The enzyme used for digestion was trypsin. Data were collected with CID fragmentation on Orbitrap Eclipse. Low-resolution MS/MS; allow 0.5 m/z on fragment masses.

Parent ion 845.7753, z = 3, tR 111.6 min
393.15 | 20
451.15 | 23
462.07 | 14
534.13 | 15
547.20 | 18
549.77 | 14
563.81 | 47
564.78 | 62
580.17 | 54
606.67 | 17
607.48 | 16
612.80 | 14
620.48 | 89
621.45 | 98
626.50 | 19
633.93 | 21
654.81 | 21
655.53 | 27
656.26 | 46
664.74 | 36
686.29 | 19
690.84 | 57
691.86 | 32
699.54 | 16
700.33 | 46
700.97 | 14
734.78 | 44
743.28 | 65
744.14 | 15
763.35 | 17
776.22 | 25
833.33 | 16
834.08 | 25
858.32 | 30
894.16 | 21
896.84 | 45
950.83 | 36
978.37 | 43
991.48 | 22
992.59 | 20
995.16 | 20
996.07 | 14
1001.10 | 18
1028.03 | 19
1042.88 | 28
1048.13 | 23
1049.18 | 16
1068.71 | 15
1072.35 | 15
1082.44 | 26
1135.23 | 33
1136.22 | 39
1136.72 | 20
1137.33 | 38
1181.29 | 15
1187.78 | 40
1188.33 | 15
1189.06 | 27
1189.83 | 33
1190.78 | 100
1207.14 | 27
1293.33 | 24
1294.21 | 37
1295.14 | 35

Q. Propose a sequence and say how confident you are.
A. [+304.2071]-FQPVYEQSGLSHDYEK[+304.2071] (90%)

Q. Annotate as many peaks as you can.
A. 451.15 y1; 743.28 y3; 858.32 y4; 995.16 y5; 1082.44 y6; 734.78 y10(2+); 620.48 y13(3+); 776.22 b4; 896.84 b13(2+); 580.17 y2 or b2; 978.37 y14(2+) or b14(2+); 1042.88 b15(2+) or y15(2+); 744.14 y3 13C; 996.07 y5 13C